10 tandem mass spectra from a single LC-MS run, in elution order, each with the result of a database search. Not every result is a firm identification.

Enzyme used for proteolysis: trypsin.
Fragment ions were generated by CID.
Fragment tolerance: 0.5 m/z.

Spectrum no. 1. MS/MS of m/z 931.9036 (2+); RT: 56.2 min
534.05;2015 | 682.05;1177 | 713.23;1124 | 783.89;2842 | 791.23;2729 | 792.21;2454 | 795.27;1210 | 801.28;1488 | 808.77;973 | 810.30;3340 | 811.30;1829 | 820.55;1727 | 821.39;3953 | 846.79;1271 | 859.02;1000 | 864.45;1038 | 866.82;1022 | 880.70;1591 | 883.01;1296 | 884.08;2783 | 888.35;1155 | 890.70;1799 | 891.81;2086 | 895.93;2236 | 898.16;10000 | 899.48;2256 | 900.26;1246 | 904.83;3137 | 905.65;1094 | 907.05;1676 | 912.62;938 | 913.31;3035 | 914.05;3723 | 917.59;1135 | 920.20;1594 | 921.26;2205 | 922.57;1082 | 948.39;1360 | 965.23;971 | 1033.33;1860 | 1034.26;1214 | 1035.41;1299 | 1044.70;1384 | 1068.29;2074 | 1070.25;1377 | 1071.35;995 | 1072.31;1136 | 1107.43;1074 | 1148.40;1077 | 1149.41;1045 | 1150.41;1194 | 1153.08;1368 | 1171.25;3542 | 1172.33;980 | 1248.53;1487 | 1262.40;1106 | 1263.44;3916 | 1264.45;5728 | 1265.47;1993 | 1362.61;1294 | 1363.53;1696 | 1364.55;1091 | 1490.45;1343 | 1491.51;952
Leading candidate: VFAENMCGLSEDATM[Oxidation]TK
Posterior probability: 0.80
Ions assigned:
534.05;2015 [none] | 682.05;1177 [y6] | 713.23;1124 [none] | 783.89;2842 [none] | 791.23;2729 [none] | 792.21;2454 [none] | 795.27;1210 [b7] | 801.28;1488 [none] | 808.77;973 [y15++] | 810.30;3340 [none] | 811.30;1829 [none] | 820.55;1727 [none] | 821.39;3953 [none] | 846.79;1271 [none] | 859.02;1000 [none] | 864.45;1038 [none] | 866.82;1022 [none] | 880.70;1591 [none] | 883.01;1296 [none] | 884.08;2783 [none] | 888.35;1155 [none] | 890.70;1799 [none] | 891.81;2086 [none] | 895.93;2236 [none] | 898.16;10000 [y8] | 899.48;2256 [none] | 900.26;1246 [none] | 904.83;3137 [none] | 905.65;1094 [none] | 907.05;1676 [none] | 912.62;938 [none] | 913.31;3035 [none] | 914.05;3723 [none] | 917.59;1135 [none] | 920.20;1594 [none] | 921.26;2205 [none] | 922.57;1082 [none] | 948.39;1360 [none] | 965.23;971 [b9] | 1033.33;1860 [none] | 1034.26;1214 [none] | 1035.41;1299 [none] | 1044.70;1384 [none] | 1068.29;2074 [y10] | 1070.25;1377 [none] | 1071.35;995 [none] | 1072.31;1136 [none] | 1107.43;1074 [none] | 1148.40;1077 [none] | 1149.41;1045 [none] | 1150.41;1194 [none] | 1153.08;1368 [none] | 1171.25;3542 [y11] | 1172.33;980 [y11 13C] | 1248.53;1487 [none] | 1262.40;1106 [none] | 1263.44;3916 [none] | 1264.45;5728 [none] | 1265.47;1993 [none] | 1362.61;1294 [none] | 1363.53;1696 [none] | 1364.55;1091 [none] | 1490.45;1343 [none] | 1491.51;952 [none]

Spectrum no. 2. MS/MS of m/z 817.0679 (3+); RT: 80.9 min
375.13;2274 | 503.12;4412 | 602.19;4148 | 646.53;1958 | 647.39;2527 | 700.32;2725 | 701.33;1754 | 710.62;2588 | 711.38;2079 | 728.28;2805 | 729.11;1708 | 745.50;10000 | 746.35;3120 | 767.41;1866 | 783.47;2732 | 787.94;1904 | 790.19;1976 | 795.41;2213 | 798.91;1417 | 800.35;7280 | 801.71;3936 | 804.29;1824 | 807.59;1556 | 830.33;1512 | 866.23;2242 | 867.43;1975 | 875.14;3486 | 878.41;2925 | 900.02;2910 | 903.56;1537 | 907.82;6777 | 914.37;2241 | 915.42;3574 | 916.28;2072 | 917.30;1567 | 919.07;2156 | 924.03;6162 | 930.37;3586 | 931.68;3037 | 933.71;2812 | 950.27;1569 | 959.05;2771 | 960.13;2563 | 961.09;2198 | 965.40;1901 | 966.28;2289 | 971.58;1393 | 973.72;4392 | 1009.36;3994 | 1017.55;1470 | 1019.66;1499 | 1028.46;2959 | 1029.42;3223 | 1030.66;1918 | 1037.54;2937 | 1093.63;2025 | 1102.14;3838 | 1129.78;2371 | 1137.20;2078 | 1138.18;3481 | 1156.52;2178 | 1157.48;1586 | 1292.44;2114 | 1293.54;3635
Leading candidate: KLETDISQIQGEM[Oxidation]EDIVQEAR picked at isotope +1
Posterior probability: 0.90
PTMs: oxidation on M13
Monoisotopic mass: 2447.1850 Da
Bonds covered: 11 of 20
Ions assigned:
375.13;2274 [y3] | 503.12;4412 [y4] | 602.19;4148 [y5] | 646.53;1958 [none] | 647.39;2527 [none] | 700.32;2725 [b6] | 701.33;1754 [none] | 710.62;2588 [y12++] | 711.38;2079 [none] | 728.28;2805 [none] | 729.11;1708 [none] | 745.50;10000 [b13++] | 746.35;3120 [none] | 767.41;1866 [y13++] | 783.47;2732 [none] | 787.94;1904 [none] | 790.19;1976 [none] | 795.41;2213 [none] | 798.91;1417 [none] | 800.35;7280 [none] | 801.71;3936 [none] | 804.29;1824 [none] | 807.59;1556 [none] | 830.33;1512 [y7] | 866.23;2242 [none] | 867.43;1975 [none] | 875.14;3486 [y15++] | 878.41;2925 [none] | 900.02;2910 [none] | 903.56;1537 [none] | 907.82;6777 [none] | 914.37;2241 [none] | 915.42;3574 [b8] | 916.28;2072 [b8 13C] | 917.30;1567 [none] | 919.07;2156 [none] | 924.03;6162 [b16++] | 930.37;3586 [none] | 931.68;3037 [y16++] | 933.71;2812 [none] | 950.27;1569 [none] | 959.05;2771 [none] | 960.13;2563 [none] | 961.09;2198 [none] | 965.40;1901 [none] | 966.28;2289 [none] | 971.58;1393 [none] | 973.72;4392 [b17++] | 1009.36;3994 [none] | 1017.55;1470 [none] | 1019.66;1499 [none] | 1028.46;2959 [b9] | 1029.42;3223 [none] | 1030.66;1918 [none] | 1037.54;2937 [b18++] | 1093.63;2025 [none] | 1102.14;3838 [b19++] | 1129.78;2371 [none] | 1137.20;2078 [none] | 1138.18;3481 [none] | 1156.52;2178 [b10] | 1157.48;1586 [b10 13C] | 1292.44;2114 [y11] | 1293.54;3635 [none]

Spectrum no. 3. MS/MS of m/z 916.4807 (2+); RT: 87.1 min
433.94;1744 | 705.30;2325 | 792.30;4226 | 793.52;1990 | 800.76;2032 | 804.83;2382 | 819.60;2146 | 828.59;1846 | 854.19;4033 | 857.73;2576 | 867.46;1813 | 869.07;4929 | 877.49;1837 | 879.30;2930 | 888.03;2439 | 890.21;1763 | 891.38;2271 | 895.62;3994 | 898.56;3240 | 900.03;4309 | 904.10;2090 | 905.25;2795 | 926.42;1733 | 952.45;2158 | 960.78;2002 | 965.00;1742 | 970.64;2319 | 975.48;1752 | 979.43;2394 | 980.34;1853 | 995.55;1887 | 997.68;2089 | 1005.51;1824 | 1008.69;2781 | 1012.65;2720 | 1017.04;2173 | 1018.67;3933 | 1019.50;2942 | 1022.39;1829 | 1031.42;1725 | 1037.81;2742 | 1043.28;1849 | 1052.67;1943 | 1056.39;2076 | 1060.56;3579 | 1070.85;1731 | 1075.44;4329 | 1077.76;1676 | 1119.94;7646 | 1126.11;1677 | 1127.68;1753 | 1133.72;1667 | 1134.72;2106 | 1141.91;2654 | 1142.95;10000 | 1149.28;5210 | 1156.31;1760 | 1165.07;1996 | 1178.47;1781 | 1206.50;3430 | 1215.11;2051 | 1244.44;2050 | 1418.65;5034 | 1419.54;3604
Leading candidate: NIANPTAMLLSATNMLR picked at isotope +1
Posterior probability: 0.45
Ions assigned:
433.94;1744 [none] | 705.30;2325 [y6] | 792.30;4226 [y7] | 793.52;1990 [none] | 800.76;2032 [none] | 804.83;2382 [none] | 819.60;2146 [none] | 828.59;1846 [none] | 854.19;4033 [none] | 857.73;2576 [none] | 867.46;1813 [none] | 869.07;4929 [none] | 877.49;1837 [none] | 879.30;2930 [none] | 888.03;2439 [none] | 890.21;1763 [none] | 891.38;2271 [none] | 895.62;3994 [none] | 898.56;3240 [none] | 900.03;4309 [none] | 904.10;2090 [none] | 905.25;2795 [y8] | 926.42;1733 [b9] | 952.45;2158 [none] | 960.78;2002 [none] | 965.00;1742 [none] | 970.64;2319 [none] | 975.48;1752 [none] | 979.43;2394 [none] | 980.34;1853 [none] | 995.55;1887 [none] | 997.68;2089 [none] | 1005.51;1824 [none] | 1008.69;2781 [none] | 1012.65;2720 [none] | 1017.04;2173 [none] | 1018.67;3933 [y9] | 1019.50;2942 [y9 13C] | 1022.39;1829 [b10-NH3] | 1031.42;1725 [none] | 1037.81;2742 [none] | 1043.28;1849 [none] | 1052.67;1943 [none] | 1056.39;2076 [none] | 1060.56;3579 [none] | 1070.85;1731 [none] | 1075.44;4329 [none] | 1077.76;1676 [none] | 1119.94;7646 [none] | 1126.11;1677 [none] | 1127.68;1753 [none] | 1133.72;1667 [none] | 1134.72;2106 [none] | 1141.91;2654 [none] | 1142.95;10000 [none] | 1149.28;5210 [y10] | 1156.31;1760 [none] | 1165.07;1996 [none] | 1178.47;1781 [none] | 1206.50;3430 [none] | 1215.11;2051 [none] | 1244.44;2050 [none] | 1418.65;5034 [y13] | 1419.54;3604 [y13 13C]

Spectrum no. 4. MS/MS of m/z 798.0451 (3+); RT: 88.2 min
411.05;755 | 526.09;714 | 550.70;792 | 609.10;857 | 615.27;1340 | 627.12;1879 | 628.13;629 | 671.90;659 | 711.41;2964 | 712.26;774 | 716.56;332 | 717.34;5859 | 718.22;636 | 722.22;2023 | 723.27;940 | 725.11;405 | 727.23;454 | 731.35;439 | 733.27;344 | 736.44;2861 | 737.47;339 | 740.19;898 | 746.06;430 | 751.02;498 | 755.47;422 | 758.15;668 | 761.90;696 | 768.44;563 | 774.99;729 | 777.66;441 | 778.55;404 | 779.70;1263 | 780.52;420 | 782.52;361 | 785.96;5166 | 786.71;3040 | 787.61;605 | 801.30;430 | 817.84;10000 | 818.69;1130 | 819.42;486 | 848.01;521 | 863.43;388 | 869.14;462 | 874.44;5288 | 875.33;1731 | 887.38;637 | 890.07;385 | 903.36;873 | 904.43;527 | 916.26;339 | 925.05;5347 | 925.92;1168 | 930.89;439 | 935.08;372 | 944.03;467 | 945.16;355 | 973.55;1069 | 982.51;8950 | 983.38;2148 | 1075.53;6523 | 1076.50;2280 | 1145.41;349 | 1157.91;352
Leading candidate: ELWDTLYQ[Deamidated]LETDKFEFGEK
Posterior probability: 0.95
PTMs: deamidation on Q8
Monoisotopic mass: 2391.1158 Da
Precursor mass error: -1.0 ppm
Bonds covered: 9 of 18
Ions assigned:
411.05;755 [none] | 526.09;714 [none] | 550.70;792 [none] | 609.10;857 [y5] | 615.27;1340 [y10++] | 627.12;1879 [none] | 628.13;629 [none] | 671.90;659 [y11++] | 711.41;2964 [none] | 712.26;774 [none] | 716.56;332 [none] | 717.34;5859 [y17+++] | 718.22;636 [none] | 722.22;2023 [none] | 723.27;940 [none] | 725.11;405 [none] | 727.23;454 [none] | 731.35;439 [none] | 733.27;344 [none] | 736.44;2861 [y12++] | 737.47;339 [none] | 740.19;898 [none] | 746.06;430 [none] | 751.02;498 [none] | 755.47;422 [none] | 758.15;668 [none] | 761.90;696 [none] | 768.44;563 [none] | 774.99;729 [none] | 777.66;441 [none] | 778.55;404 [none] | 779.70;1263 [none] | 780.52;420 [none] | 782.52;361 [none] | 785.96;5166 [none] | 786.71;3040 [none] | 787.61;605 [none] | 801.30;430 [none] | 817.84;10000 [y13++] | 818.69;1130 [none] | 819.42;486 [none] | 848.01;521 [none] | 863.43;388 [none] | 869.14;462 [none] | 874.44;5288 [y14++] | 875.33;1731 [none] | 887.38;637 [none] | 890.07;385 [none] | 903.36;873 [b7-H2O] | 904.43;527 [b7-H2O 13C] | 916.26;339 [none] | 925.05;5347 [y15++] | 925.92;1168 [none] | 930.89;439 [none] | 935.08;372 [none] | 944.03;467 [none] | 945.16;355 [none] | 973.55;1069 [y16-H2O++] | 982.51;8950 [y16++] | 983.38;2148 [none] | 1075.53;6523 [y17++] | 1076.50;2280 [none] | 1145.41;349 [none] | 1157.91;352 [none]

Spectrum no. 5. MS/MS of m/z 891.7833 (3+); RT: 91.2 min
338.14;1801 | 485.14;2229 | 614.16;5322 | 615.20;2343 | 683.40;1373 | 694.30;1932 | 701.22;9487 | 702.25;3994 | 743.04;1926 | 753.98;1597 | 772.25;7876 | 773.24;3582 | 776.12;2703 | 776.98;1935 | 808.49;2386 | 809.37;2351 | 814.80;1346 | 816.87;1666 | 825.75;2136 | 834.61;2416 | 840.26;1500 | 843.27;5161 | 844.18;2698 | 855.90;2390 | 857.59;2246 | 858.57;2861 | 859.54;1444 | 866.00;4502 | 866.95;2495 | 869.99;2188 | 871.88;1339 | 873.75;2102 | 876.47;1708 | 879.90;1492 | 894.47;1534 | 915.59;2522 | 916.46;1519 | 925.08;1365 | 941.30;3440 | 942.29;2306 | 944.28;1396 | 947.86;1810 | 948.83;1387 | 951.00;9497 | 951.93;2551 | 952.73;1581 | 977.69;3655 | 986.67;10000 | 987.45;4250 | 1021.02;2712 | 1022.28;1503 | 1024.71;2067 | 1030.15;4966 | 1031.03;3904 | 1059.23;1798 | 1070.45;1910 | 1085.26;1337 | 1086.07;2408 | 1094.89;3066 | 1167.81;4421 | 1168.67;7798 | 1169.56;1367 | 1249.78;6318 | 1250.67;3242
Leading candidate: TAIQAAGYPDKVVIGMDVAASEFYR picked at isotope +1
Posterior probability: 0.85
PTMs: none
Monoisotopic mass: 2671.3316 Da
Bonds covered: 10 of 24
Ions assigned:
338.14;1801 [y2] | 485.14;2229 [y3 or b5] | 614.16;5322 [y4] | 615.20;2343 [y4 13C] | 683.40;1373 [none] | 694.30;1932 [none] | 701.22;9487 [y5] | 702.25;3994 [y5 13C] | 743.04;1926 [b15++] | 753.98;1597 [none] | 772.25;7876 [y6] | 773.24;3582 [y6 13C] | 776.12;2703 [none] | 776.98;1935 [none] | 808.49;2386 [b16++] | 809.37;2351 [none] | 814.80;1346 [none] | 816.87;1666 [none] | 825.75;2136 [none] | 834.61;2416 [none] | 840.26;1500 [none] | 843.27;5161 [y7] | 844.18;2698 [y7 13C] | 855.90;2390 [none] | 857.59;2246 [none] | 858.57;2861 [none] | 859.54;1444 [none] | 866.00;4502 [b17++] | 866.95;2495 [none] | 869.99;2188 [none] | 871.88;1339 [none] | 873.75;2102 [none] | 876.47;1708 [none] | 879.90;1492 [none] | 894.47;1534 [none] | 915.59;2522 [b18++] | 916.46;1519 [none] | 925.08;1365 [none] | 941.30;3440 [none] | 942.29;2306 [none] | 944.28;1396 [none] | 947.86;1810 [none] | 948.83;1387 [none] | 951.00;9497 [b19++] | 951.93;2551 [none] | 952.73;1581 [none] | 977.69;3655 [none] | 986.67;10000 [b20++] | 987.45;4250 [none] | 1021.02;2712 [b21-H2O++] | 1022.28;1503 [none] | 1024.71;2067 [none] | 1030.15;4966 [b21++] | 1031.03;3904 [none] | 1059.23;1798 [y19++] | 1070.45;1910 [none] | 1085.26;1337 [none] | 1086.07;2408 [none] | 1094.89;3066 [y20++ or b22++] | 1167.81;4421 [b23++] | 1168.67;7798 [none] | 1169.56;1367 [none] | 1249.78;6318 [b24++] | 1250.67;3242 [none]

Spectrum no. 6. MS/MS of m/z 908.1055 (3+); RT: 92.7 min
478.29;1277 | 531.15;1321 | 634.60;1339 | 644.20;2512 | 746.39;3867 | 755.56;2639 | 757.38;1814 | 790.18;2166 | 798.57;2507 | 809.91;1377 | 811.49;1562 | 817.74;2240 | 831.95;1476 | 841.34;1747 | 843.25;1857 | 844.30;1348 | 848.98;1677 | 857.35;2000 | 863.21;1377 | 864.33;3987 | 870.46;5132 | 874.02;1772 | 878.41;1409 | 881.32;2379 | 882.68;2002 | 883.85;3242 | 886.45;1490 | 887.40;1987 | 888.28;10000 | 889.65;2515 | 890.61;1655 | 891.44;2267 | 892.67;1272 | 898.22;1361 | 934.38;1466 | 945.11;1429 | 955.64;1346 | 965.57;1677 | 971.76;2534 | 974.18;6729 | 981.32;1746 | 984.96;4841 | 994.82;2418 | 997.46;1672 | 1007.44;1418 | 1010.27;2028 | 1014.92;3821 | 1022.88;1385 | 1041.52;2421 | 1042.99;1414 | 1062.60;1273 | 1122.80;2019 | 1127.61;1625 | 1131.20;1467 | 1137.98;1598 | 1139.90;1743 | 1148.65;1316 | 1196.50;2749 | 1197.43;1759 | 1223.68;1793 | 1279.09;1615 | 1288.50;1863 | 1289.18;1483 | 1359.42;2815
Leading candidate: unidentified

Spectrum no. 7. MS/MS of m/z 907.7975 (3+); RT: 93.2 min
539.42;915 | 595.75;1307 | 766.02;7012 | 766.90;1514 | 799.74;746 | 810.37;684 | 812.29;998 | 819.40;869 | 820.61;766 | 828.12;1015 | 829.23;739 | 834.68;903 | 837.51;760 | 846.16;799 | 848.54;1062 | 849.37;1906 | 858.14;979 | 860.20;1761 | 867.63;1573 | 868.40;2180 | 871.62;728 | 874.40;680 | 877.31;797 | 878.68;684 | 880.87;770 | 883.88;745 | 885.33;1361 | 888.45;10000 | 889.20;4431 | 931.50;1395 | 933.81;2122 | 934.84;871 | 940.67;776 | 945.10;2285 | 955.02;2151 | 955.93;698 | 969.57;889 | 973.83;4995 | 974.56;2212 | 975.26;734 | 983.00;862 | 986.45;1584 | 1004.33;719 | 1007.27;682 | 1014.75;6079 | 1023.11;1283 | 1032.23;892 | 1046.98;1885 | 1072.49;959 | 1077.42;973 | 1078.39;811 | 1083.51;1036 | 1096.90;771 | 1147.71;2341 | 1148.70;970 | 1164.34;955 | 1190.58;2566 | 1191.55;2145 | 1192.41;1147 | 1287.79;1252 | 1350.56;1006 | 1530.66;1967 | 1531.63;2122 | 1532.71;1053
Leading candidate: HEPVGVC[Carbamidomethyl]GQIIPWNFPLLMQAWK picked at isotope +1
Posterior probability: 0.15
Next best: HEPVGVC[Carbamidomethyl]GQIIPWN[Deamidated]FPLLMQAWK, 0.10
The 1 Da shift has two readings: isotope or deamidation.
Ions assigned under the best match:
539.42;915 [b10++] | 595.75;1307 [b11++] | 766.02;7012 [y12++] | 766.90;1514 [none] | 799.74;746 [none] | 810.37;684 [none] | 812.29;998 [none] | 819.40;869 [none] | 820.61;766 [none] | 828.12;1015 [none] | 829.23;739 [none] | 834.68;903 [none] | 837.51;760 [none] | 846.16;799 [none] | 848.54;1062 [none] | 849.37;1906 [none] | 858.14;979 [none] | 860.20;1761 [none] | 867.63;1573 [none] | 868.40;2180 [b15++] | 871.62;728 [none] | 874.40;680 [none] | 877.31;797 [none] | 878.68;684 [none] | 880.87;770 [none] | 883.88;745 [none] | 885.33;1361 [none] | 888.45;10000 [none] | 889.20;4431 [y7] | 931.50;1395 [none] | 933.81;2122 [none] | 934.84;871 [none] | 940.67;776 [none] | 945.10;2285 [none] | 955.02;2151 [none] | 955.93;698 [none] | 969.57;889 [none] | 973.83;4995 [none] | 974.56;2212 [none] | 975.26;734 [none] | 983.00;862 [none] | 986.45;1584 [y8] | 1004.33;719 [none] | 1007.27;682 [none] | 1014.75;6079 [none] | 1023.11;1283 [none] | 1032.23;892 [none] | 1046.98;1885 [none] | 1072.49;959 [none] | 1077.42;973 [b10] | 1078.39;811 [b10 13C] | 1083.51;1036 [none] | 1096.90;771 [none] | 1147.71;2341 [none] | 1148.70;970 [none] | 1164.34;955 [none] | 1190.58;2566 [b11] | 1191.55;2145 [b11 13C] | 1192.41;1147 [none] | 1287.79;1252 [b22++] | 1350.56;1006 [none] | 1530.66;1967 [y12] | 1531.63;2122 [y12 13C] | 1532.71;1053 [none]

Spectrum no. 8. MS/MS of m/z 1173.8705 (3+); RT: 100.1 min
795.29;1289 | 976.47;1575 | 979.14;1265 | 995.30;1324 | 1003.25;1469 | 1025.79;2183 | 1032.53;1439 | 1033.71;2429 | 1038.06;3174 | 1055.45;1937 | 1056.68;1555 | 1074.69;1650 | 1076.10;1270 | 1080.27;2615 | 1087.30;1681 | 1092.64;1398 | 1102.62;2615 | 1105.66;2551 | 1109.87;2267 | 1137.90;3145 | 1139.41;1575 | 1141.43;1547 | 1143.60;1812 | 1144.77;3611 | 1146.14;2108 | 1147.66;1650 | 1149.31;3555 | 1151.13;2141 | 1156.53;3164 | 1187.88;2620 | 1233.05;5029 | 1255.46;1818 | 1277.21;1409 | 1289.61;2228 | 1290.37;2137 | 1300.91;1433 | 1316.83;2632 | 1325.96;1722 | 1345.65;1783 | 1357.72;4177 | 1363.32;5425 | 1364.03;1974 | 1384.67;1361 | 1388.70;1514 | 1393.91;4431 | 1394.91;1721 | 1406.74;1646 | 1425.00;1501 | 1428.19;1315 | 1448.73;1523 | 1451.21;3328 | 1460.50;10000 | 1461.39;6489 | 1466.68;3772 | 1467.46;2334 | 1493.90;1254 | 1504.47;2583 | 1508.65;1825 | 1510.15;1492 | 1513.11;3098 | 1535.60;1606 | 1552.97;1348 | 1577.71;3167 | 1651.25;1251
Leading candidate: FAFEEGLFLMADEVYQDNVYAEGSQFHSFK picked at isotope +1
Posterior probability: 0.50
Next best: FAFEEGLFLMADEVYQDN[Deamidated]VYAEGSQFHSFK, 0.05
The 1 Da shift has two readings: isotope or deamidation.
Ions assigned under the best match:
795.29;1289 [none] | 976.47;1575 [none] | 979.14;1265 [none] | 995.30;1324 [none] | 1003.25;1469 [none] | 1025.79;2183 [none] | 1032.53;1439 [none] | 1033.71;2429 [none] | 1038.06;3174 [none] | 1055.45;1937 [none] | 1056.68;1555 [none] | 1074.69;1650 [y18++] | 1076.10;1270 [none] | 1080.27;2615 [none] | 1087.30;1681 [none] | 1092.64;1398 [none] | 1102.62;2615 [none] | 1105.66;2551 [none] | 1109.87;2267 [none] | 1137.90;3145 [none] | 1139.41;1575 [none] | 1141.43;1547 [none] | 1143.60;1812 [none] | 1144.77;3611 [none] | 1146.14;2108 [none] | 1147.66;1650 [none] | 1149.31;3555 [none] | 1151.13;2141 [none] | 1156.53;3164 [none] | 1187.88;2620 [none] | 1233.05;5029 [y21++] | 1255.46;1818 [none] | 1277.21;1409 [none] | 1289.61;2228 [y22++] | 1290.37;2137 [none] | 1300.91;1433 [none] | 1316.83;2632 [none] | 1325.96;1722 [none] | 1345.65;1783 [none] | 1357.72;4177 [none] | 1363.32;5425 [y23++] | 1364.03;1974 [none] | 1384.67;1361 [none] | 1388.70;1514 [none] | 1393.91;4431 [none] | 1394.91;1721 [none] | 1406.74;1646 [none] | 1425.00;1501 [none] | 1428.19;1315 [none] | 1448.73;1523 [none] | 1451.21;3328 [none] | 1460.50;10000 [none] | 1461.39;6489 [none] | 1466.68;3772 [none] | 1467.46;2334 [none] | 1493.90;1254 [none] | 1504.47;2583 [none] | 1508.65;1825 [none] | 1510.15;1492 [none] | 1513.11;3098 [y26++] | 1535.60;1606 [none] | 1552.97;1348 [none] | 1577.71;3167 [none] | 1651.25;1251 [none]

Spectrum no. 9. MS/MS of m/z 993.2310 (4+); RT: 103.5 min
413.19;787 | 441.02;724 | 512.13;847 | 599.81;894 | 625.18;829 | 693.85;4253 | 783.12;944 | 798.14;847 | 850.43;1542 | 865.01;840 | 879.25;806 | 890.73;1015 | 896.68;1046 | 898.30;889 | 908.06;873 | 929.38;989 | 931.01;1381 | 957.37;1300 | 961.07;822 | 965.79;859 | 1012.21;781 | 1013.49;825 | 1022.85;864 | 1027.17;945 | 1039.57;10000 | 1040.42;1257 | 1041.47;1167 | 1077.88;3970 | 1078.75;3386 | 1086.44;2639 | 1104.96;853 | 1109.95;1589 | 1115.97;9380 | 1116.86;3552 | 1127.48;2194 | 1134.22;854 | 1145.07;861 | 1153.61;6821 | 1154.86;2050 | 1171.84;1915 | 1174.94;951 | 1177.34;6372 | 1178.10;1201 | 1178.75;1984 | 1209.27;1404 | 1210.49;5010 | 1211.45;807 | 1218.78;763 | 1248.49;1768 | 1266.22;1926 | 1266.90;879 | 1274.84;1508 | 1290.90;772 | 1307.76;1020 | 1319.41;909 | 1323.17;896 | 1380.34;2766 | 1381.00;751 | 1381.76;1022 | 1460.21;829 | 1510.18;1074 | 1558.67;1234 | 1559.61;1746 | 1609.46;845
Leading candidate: VEIVAINDPFIDLNYMVYMFQYDSTHGKFN[Deamidated]GTVK
Posterior probability: 0.50
Next best: VEIVAINDPFIDLNYMVYMFQ[Deamidated]YDSTHGKFNGTVK, 0.30
The doubt is over which residue is modified.
Ions assigned under the best match:
413.19;787 [a4] | 441.02;724 [b4] | 512.13;847 [b5] | 599.81;894 [none] | 625.18;829 [none] | 693.85;4253 [none] | 783.12;944 [none] | 798.14;847 [none] | 850.43;1542 [none] | 865.01;840 [none] | 879.25;806 [none] | 890.73;1015 [none] | 896.68;1046 [none] | 898.30;889 [none] | 908.06;873 [none] | 929.38;989 [none] | 931.01;1381 [y16++] | 957.37;1300 [none] | 961.07;822 [none] | 965.79;859 [none] | 1012.21;781 [y17++] | 1013.49;825 [none] | 1022.85;864 [none] | 1027.17;945 [none] | 1039.57;10000 [y26+++] | 1040.42;1257 [none] | 1041.47;1167 [none] | 1077.88;3970 [y27+++] | 1078.75;3386 [none] | 1086.44;2639 [none] | 1104.96;853 [none] | 1109.95;1589 [none] | 1115.97;9380 [y28+++] | 1116.86;3552 [none] | 1127.48;2194 [y19++] | 1134.22;854 [none] | 1145.07;861 [none] | 1153.61;6821 [y29+++] | 1154.86;2050 [none] | 1171.84;1915 [none] | 1174.94;951 [none] | 1177.34;6372 [y30+++] | 1178.10;1201 [none] | 1178.75;1984 [none] | 1209.27;1404 [y20++] | 1210.49;5010 [y31+++] | 1211.45;807 [none] | 1218.78;763 [none] | 1248.49;1768 [none] | 1266.22;1926 [y21++] | 1266.90;879 [none] | 1274.84;1508 [none] | 1290.90;772 [y33+++] | 1307.76;1020 [none] | 1319.41;909 [none] | 1323.17;896 [none] | 1380.34;2766 [y23++] | 1381.00;751 [none] | 1381.76;1022 [none] | 1460.21;829 [none] | 1510.18;1074 [y25++] | 1558.67;1234 [y26++] | 1559.61;1746 [none] | 1609.46;845 [none]

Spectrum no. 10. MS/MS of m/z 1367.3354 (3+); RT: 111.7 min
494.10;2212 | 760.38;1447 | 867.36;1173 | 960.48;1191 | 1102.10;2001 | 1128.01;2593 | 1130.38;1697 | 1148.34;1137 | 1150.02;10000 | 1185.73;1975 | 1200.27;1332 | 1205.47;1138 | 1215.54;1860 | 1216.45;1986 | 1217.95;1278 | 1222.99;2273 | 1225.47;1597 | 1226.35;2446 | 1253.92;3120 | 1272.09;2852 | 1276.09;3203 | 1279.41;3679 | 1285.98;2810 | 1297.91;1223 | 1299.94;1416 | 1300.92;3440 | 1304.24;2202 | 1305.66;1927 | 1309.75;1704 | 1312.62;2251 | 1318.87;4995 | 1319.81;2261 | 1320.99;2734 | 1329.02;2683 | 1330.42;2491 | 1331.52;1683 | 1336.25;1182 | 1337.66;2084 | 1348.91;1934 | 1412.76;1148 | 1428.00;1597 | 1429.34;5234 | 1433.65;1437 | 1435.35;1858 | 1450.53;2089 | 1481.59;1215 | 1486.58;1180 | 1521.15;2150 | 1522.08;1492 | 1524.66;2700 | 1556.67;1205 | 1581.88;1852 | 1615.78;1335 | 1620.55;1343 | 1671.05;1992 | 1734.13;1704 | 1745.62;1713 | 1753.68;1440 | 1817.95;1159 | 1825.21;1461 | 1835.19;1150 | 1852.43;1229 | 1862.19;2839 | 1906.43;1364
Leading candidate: DYVSQFESSSLGQQLNLNLLENWDTLGSTVSQLQER picked at isotope +1
Posterior probability: 0.90
PTMs: none
Monoisotopic mass: 4097.9818 Da
Bonds covered: 11 of 35
Ions assigned:
494.10;2212 [none] | 760.38;1447 [y6] | 867.36;1173 [none] | 960.48;1191 [y8] | 1102.10;2001 [y19++] | 1128.01;2593 [none] | 1130.38;1697 [b10] | 1148.34;1137 [none] | 1150.02;10000 [y20-H2O++ or y20-NH3++] | 1185.73;1975 [none] | 1200.27;1332 [none] | 1205.47;1138 [none] | 1215.54;1860 [y21++ or a11] | 1216.45;1986 [none] | 1217.95;1278 [none] | 1222.99;2273 [none] | 1225.47;1597 [b11-H2O] | 1226.35;2446 [none] | 1253.92;3120 [none] | 1272.09;2852 [y22++] | 1276.09;3203 [none] | 1279.41;3679 [none] | 1285.98;2810 [none] | 1297.91;1223 [none] | 1299.94;1416 [none] | 1300.92;3440 [none] | 1304.24;2202 [none] | 1305.66;1927 [none] | 1309.75;1704 [none] | 1312.62;2251 [none] | 1318.87;4995 [y12] | 1319.81;2261 [y12 13C] | 1320.99;2734 [none] | 1329.02;2683 [none] | 1330.42;2491 [none] | 1331.52;1683 [none] | 1336.25;1182 [y23++] | 1337.66;2084 [none] | 1348.91;1934 [none] | 1412.76;1148 [none] | 1428.00;1597 [none] | 1429.34;5234 [none] | 1433.65;1437 [y13] | 1435.35;1858 [none] | 1450.53;2089 [none] | 1481.59;1215 [none] | 1486.58;1180 [none] | 1521.15;2150 [none] | 1522.08;1492 [none] | 1524.66;2700 [none] | 1556.67;1205 [b14] | 1581.88;1852 [none] | 1615.78;1335 [y29++] | 1620.55;1343 [none] | 1671.05;1992 [none] | 1734.13;1704 [none] | 1745.62;1713 [none] | 1753.68;1440 [y31++] | 1817.95;1159 [y32++] | 1825.21;1461 [none] | 1835.19;1150 [none] | 1852.43;1229 [none] | 1862.19;2839 [none] | 1906.43;1364 [none]